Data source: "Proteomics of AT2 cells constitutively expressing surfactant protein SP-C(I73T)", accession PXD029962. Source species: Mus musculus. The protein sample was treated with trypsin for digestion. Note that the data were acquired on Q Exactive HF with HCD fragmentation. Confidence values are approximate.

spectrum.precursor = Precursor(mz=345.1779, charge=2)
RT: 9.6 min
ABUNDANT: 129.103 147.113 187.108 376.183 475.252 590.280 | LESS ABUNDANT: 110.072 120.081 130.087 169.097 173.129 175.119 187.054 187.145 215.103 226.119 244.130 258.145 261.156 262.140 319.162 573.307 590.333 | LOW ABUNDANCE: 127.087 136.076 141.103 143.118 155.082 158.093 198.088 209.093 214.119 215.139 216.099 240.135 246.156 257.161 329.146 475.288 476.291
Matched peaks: y1 at 147.11, y2 at 262.14, y3 at 319.16, y4 at 376.18, y5 at 475.25, y6 at 590.28, b2 at 215.10, y1-18 at 129.10, y1-17 at 130.09, y2-18 at 244.13, a2 at 187.11, int(VGG) at 214.12, int(DVGG) at 329.15
Peptide: VDVGGDK
Reliability: 0.99
Molecular formula: C28H48N8O12 | Error: +3.0 ppm | Share of listed intensity explained: 56% | Bonds covered: 6 of 6 | From protein: Cystatin-B (Cstb, Q62426) | Taxon: Mus musculus | Observed mass: 688.341 Da | Order not fixed by the main ion series: none